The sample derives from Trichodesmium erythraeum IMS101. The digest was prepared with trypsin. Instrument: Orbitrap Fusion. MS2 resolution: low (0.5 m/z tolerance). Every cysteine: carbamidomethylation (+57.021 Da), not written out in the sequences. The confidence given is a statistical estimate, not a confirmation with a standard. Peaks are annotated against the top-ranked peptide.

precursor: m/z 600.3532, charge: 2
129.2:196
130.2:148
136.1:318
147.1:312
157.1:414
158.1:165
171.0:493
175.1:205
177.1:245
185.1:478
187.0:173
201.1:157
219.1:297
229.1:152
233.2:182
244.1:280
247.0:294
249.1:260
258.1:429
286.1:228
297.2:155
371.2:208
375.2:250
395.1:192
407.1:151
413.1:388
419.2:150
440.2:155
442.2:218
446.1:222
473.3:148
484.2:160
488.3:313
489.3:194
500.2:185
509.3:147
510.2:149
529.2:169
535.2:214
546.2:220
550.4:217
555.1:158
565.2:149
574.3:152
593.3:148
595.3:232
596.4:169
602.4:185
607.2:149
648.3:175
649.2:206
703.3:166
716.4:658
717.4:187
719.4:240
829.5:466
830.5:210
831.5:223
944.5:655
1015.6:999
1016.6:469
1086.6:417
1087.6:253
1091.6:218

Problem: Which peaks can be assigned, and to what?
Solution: a2 (157.1) | y1 (175.1) | b2 (185.1) | y2-H2O (258.1) | b4 (371.2) | y3 (375.2) | b5 (484.2) | y4 (488.3) | y6 (716.4) | y6 13C (717.4) | y7 (829.5) | y7 13C (830.5) | y8 (944.5) | y9 (1015.6) | y9 13C (1016.6) | y10 (1086.6) | y10 13C (1087.6)

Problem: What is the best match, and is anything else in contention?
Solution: LAADLDILVTR - 99%

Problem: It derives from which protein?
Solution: Nuclease SbcCD subunit C (Tery_1931, Q113Y8), residues 190 to 200.

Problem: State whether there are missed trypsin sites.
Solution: The peptide contains none.